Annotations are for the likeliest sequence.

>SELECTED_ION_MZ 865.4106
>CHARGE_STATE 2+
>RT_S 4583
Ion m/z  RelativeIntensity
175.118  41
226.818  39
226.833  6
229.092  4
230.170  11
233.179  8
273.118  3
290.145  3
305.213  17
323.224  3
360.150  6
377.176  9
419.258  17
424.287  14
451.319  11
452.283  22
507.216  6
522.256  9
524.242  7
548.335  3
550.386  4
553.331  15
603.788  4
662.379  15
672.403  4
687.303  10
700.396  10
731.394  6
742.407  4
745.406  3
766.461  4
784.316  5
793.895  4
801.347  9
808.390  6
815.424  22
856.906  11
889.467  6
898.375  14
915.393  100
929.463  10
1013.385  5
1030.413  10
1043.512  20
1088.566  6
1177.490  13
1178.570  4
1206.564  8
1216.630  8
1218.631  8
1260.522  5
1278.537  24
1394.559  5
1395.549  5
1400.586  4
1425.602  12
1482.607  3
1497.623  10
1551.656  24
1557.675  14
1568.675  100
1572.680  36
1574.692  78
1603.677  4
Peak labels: y1+ = 175.12 | NN internal = 229.09 | y2-NH3+ = 273.12 | y2+ = 290.15 | tag ion = 305.21 | y3-NH3+ = 360.15 | y3+ = 377.18 | a1+ = 424.29 | b1+ = 452.28 | y4-NH3+ = 507.22 | y4+ = 524.24 | b2+ = 553.33 | a3+ = 672.40 | y5+ = 687.30 | b3+ = 700.40 | y6-NH3+ = 784.32 | y6+ = 801.35 | b4+ = 815.42 | precursor-NH3++ = 856.91 | y7-NH3+ = 898.38 | y7+ = 915.39 | b5+ = 929.46 | y8-NH3+ = 1013.39 | y8+ = 1030.41 | b6+ = 1043.51 | y9+ = 1177.49 | a7+ = 1178.57 | b7+ = 1206.56 | y10-H2O+ = 1260.52 | y10+ = 1278.54
Interpretation: (+304.21)-FTFDNNYFSDR
ID confidence: confident
Alternative assignments: -
Molecular formula: C73[13C]7H109N17[15N]2O24
Precursor error: -0.1 ppm
Intensity explained: 47%
Neutral mass: 1728.807 Da

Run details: Enzyme: trypsin. Spectrometer: Orbitrap Fusion Lumos.